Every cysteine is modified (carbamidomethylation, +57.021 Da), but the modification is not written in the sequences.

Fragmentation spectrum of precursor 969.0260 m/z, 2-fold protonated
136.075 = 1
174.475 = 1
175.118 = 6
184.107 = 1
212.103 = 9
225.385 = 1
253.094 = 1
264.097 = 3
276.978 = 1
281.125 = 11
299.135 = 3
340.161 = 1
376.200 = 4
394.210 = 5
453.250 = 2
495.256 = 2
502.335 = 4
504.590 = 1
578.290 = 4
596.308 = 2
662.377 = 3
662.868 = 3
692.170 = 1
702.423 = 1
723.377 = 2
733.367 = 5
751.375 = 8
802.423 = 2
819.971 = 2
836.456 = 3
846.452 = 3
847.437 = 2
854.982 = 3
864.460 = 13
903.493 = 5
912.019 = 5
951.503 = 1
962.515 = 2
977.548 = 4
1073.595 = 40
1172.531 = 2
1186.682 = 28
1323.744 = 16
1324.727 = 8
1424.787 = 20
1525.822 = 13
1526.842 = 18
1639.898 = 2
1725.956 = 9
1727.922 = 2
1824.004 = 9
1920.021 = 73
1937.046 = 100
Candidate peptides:
1. NPSITTHLLGSNAETILR | confident, 99%
Mods: none
Elemental formula: C83H141N25O28
Precursor error: -0.2 ppm
Intensity explained: 76%
Matched peaks:
136.075 = 1 unassigned
174.475 = 1 unassigned
175.118 = 6 y1
184.107 = 1 a2
212.103 = 9 b2
225.385 = 1 unassigned
253.094 = 1 unassigned
264.097 = 3 unassigned
276.978 = 1 unassigned
281.125 = 11 b3-H2O
299.135 = 3 b3
340.161 = 1 internal TTH
376.200 = 4 unassigned
394.210 = 5 b4-H2O
453.250 = 2 internal ITTH
495.256 = 2 b5-H2O
502.335 = 4 y4
504.590 = 1 unassigned
578.290 = 4 unassigned
596.308 = 2 b6-H2O
662.377 = 3 y12++
662.868 = 3 y12++ M+1
692.170 = 1 unassigned
702.423 = 1 y6
723.377 = 2 a7
733.367 = 5 b7-H2O
751.375 = 8 b7
802.423 = 2 unassigned
819.971 = 2 y15++
836.456 = 3 a8
846.452 = 3 b8-H2O
847.437 = 2 b8-NH3
854.982 = 3 y16-NH3++
864.460 = 13 b8
903.493 = 5 y8
912.019 = 5 y17++
951.503 = 1 unassigned
962.515 = 2 unassigned
977.548 = 4 b9
1073.595 = 40 y10
1172.531 = 2 unassigned
1186.682 = 28 y11
1323.744 = 16 y12
1324.727 = 8 y12 M+1
1424.787 = 20 y13
1525.822 = 13 y14
1526.842 = 18 y14 M+1
1639.898 = 2 unassigned
1725.956 = 9 y16
1727.922 = 2 unassigned
1824.004 = 9 unassigned
1920.021 = 73 unassigned
1937.046 = 100 p

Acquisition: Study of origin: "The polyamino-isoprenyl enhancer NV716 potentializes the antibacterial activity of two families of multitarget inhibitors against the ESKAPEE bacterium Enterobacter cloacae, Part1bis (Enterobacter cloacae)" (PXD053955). This one is from Enterobacter cloacae. Recorded for this sample: strain: ATCC 23355; material: cell lysate; extract: streptavidin enrichment of click-labelled proteins. Digestion protease: trypsin. Acquired on Q Exactive Plus. Note that fragments of known charge are reported as if singly charged.